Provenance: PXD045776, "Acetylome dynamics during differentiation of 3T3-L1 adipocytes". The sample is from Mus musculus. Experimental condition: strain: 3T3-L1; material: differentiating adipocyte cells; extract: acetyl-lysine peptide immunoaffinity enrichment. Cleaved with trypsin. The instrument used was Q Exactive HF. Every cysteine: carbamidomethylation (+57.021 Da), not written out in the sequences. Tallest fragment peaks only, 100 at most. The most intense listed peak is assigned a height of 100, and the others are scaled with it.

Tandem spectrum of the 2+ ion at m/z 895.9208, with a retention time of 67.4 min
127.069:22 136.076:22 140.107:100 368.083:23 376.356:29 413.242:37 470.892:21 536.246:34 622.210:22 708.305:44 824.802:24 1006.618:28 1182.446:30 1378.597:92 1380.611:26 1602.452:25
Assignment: VEK[+56.0262]PVVEMDGDEMTR, possible, 40%
Precursor neutral mass: 1789.827 Da
Peak identities: 536.25 (y4), 708.31 (y6), 1378.60 (y12), 413.24 (b3)